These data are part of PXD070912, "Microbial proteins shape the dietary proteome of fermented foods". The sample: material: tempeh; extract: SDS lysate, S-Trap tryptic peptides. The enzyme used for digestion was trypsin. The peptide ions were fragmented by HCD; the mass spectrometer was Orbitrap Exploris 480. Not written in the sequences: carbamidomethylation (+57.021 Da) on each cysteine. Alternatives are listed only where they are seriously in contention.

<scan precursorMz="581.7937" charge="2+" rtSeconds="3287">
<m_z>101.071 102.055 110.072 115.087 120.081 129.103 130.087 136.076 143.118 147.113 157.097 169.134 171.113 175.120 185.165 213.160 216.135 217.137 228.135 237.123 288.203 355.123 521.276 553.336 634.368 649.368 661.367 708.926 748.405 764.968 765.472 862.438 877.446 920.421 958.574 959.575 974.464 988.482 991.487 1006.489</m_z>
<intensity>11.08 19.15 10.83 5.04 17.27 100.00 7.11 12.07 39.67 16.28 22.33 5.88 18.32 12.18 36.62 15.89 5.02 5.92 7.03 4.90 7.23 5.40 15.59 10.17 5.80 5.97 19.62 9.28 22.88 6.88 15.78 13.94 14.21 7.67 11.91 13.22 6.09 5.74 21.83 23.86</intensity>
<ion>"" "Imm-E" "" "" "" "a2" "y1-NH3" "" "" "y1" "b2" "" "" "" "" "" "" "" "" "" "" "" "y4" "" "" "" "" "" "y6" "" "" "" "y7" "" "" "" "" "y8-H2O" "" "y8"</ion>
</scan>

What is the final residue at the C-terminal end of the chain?
That is lysine (K).

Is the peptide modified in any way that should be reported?
Negative.

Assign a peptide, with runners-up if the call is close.
GVEENICTLK, almost certain

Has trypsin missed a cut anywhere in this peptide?
Missed sites: 0.